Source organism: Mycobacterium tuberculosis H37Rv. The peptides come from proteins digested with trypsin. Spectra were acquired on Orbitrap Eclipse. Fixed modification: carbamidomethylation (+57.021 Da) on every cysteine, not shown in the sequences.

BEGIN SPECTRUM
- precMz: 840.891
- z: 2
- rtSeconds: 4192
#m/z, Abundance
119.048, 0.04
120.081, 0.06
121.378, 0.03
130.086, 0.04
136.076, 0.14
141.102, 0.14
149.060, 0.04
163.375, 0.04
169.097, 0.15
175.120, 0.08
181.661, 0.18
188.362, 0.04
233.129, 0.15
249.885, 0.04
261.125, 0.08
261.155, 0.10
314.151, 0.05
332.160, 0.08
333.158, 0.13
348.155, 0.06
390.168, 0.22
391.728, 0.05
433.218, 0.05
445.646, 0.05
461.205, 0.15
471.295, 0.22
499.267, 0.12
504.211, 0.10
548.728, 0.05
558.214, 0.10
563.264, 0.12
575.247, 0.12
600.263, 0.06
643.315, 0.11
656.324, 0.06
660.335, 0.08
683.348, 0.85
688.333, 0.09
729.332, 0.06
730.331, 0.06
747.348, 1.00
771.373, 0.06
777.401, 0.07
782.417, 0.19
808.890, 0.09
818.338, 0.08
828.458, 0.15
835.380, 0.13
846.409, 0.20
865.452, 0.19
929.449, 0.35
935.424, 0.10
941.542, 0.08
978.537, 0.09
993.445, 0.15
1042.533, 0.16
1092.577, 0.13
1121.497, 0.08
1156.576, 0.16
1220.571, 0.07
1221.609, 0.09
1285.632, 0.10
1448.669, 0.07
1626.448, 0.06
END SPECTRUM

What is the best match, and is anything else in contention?
APYENLM(ox)VPSPSM(ox)GR
Assignment confidence: 99%
Not ruled out: none

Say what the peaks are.
| m/z | ion |
|---|---|
| 747.348 | y7 |
| 683.348 | y7-CH4SO |
| 929.449 | y9-CH4SO |
| 390.168 | internal PYE |
| 846.409 | y8 |
| 782.417 | y8-CH4SO |
| 1042.533 | y10-CH4SO |
| 1156.576 | y11-CH4SO |
| 461.205 | b4 |
| 169.097 | b2 |
| 993.445 | y9 |
| 136.076 | Y immonium |
| 141.102 | a2 |
| 835.380 | b7 |
| 575.247 | b5 |
| 563.264 | y5 |
| 499.267 | y5-CH4SO |
| 504.211 | internal PYEN |
| 558.214 | b5-NH3 |
| 1285.632 | y12-CH4SO |
| 808.890 | parent-CH4SO²⁺ |
| 688.333 | b6 |
| 660.335 | a6 |
| 175.120 | y1 |
| 332.160 | b3 |
| 818.338 | b7-NH3 |
| 1220.571 | y11 |
| 771.373 | b7-CH4SO |
| 730.331 | y7-NH3 |
| 729.332 | y7-H2O |
| 314.151 | b3-H2O |